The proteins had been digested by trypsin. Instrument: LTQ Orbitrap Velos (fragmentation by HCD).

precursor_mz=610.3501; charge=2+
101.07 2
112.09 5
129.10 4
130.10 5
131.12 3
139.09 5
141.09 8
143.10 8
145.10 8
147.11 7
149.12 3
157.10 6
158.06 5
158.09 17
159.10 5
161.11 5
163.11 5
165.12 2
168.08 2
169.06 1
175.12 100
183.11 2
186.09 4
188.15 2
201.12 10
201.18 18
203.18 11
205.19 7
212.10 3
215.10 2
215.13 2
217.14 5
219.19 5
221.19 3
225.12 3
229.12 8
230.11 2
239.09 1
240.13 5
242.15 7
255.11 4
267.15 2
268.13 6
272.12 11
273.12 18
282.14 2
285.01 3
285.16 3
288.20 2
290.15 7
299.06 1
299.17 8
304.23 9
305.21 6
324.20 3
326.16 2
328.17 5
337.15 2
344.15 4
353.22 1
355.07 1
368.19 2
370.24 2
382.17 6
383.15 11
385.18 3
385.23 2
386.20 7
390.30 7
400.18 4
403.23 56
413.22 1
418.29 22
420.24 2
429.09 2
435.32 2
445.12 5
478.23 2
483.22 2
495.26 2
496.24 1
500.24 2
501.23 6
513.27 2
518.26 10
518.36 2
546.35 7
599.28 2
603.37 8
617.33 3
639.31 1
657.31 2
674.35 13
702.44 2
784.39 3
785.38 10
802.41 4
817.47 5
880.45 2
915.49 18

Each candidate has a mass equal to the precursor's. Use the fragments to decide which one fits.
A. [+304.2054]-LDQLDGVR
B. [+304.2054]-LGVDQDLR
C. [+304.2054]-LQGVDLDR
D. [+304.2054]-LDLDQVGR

Selected: C, [+304.2054]-LQGVDLDR. For the b and y ions, the match counts are 3 for A, 6 for B, 12 for C and 3 for D.

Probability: 99%
What each peak is: y1 +R = 175.12; y2 +D = 290.15; y3 +L = 403.23; y4 +D = 518.26; y5 +V = 617.33; y6 +G = 674.35; y7 +Q = 802.41; b1 +[+304.2054]-L = 418.29; b2 +Q = 546.35; b3 +G = 603.37; b4 +V = 702.44; b5 +D = 817.47; y1-NH3 = 158.09; y2-NH3 = 273.12; y3-H2O = 385.23; y3-NH3 = 386.20; y4-H2O = 500.24; y4-NH3 = 501.23; y6-NH3 = 657.31; y7-H2O = 784.39; y7-NH3 = 785.38; a1 = 390.30; a2 = 518.36; int. GV-CO = 129.10; int. GV = 157.10; int. QG = 186.09; int. DL-CO = 201.12; int. VD = 215.10; int. DL = 229.12; int. GVD = 272.12; int. QGV = 285.16; int. DLD = 344.15; int. QGVD = 400.18; imm(Q) = 101.07; imm(R-NH3) = 112.09; intact tag = 305.21